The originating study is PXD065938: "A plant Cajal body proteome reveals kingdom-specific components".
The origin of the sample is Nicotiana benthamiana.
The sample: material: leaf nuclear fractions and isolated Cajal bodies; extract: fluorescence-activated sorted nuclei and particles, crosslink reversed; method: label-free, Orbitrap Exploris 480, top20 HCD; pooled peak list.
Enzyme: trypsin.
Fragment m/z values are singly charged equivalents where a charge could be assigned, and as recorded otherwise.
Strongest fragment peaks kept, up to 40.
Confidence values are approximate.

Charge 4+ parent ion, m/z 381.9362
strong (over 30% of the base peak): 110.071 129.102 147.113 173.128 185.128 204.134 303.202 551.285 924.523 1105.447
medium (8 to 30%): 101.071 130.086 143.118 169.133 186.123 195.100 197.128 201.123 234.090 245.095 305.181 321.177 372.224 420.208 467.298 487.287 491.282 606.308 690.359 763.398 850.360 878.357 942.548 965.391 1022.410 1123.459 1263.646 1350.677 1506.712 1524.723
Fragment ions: 110.071 is imm H, 129.102 is y1-H2O, 130.086 is y1-NH3, 147.113 is y1, 186.123 is y2-H2O, 204.134 is y2, 234.090 is a2, 303.202 is y3, 850.360 is a8, 878.357 is b8, 965.391 is b9, 1022.410 is b10, 1105.447 is b11-H2O, 1123.459 is b11, 1263.646 is y13, 1350.677 is y14, 1524.723 is prec
Likeliest peptide: (+43.01)-MSGGDHIHSGTVVGK
P(correct): 85%
Other possibilities: none of these - 15%
Modifications: carbamylation on the N-terminus | Molecular formula: C62H101N21O22S | Precursor error: +0.4 ppm | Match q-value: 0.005 | Neutral mass: 1523.716 Da